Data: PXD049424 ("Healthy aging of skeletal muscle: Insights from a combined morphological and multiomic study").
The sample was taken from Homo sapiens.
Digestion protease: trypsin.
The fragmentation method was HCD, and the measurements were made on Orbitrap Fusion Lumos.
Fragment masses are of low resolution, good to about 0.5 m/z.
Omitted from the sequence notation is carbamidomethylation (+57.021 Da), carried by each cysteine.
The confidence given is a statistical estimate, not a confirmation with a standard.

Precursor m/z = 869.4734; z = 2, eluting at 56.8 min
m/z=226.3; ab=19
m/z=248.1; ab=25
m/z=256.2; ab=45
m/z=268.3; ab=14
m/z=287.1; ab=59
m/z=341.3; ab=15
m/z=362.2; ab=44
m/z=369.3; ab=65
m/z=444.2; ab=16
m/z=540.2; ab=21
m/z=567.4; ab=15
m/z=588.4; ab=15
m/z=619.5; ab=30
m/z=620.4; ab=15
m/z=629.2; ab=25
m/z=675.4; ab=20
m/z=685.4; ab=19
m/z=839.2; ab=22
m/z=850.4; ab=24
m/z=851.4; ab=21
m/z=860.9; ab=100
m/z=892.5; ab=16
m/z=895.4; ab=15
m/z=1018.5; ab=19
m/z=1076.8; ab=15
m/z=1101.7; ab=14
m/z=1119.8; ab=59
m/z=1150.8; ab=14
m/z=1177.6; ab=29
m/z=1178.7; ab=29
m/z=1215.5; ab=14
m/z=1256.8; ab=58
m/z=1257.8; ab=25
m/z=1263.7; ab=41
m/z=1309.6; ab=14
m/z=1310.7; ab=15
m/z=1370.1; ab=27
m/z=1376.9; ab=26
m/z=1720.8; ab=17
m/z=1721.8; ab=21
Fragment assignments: [(248.1, "y2 +TK"), (362.2, "y3 +N"), (588.4, "y5 +LI"), (675.4, "y6 +S"), (1018.5, "y9 +QNT"), (1119.8, "y10 +T"), (1256.8, "y11 +H"), (629.2, "y11++"), (1370.1, "y12 +L"), (685.4, "y12++"), (256.2, "b2 +(fo)-VQ"), (369.3, "b3 +L"), (619.5, "b5 +LH"), (1150.8, "b10"), (1263.7, "b11 +L"), (1376.9, "b12 +I"), (1101.7, "y10-H2O"), (341.3, "a3"), (860.9, "p-H2O++"), (620.4, "b5 M+1"), (1257.8, "y11 M+1")]
Peptide: (fo)-VQLLHTQNTSLINTK (0.85)
PTMs: formylation on the N-terminus; Elemental formula: C75H128N22O25; Calculated monoisotopic mass: 1736.9421 Da; Mass error: -5.7 ppm; Matched intensity: 64%; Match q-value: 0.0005; Neutral mass: 1736.932 Da; Residues the ladder does not order: V1-Q2, Q7-T9, T14-K15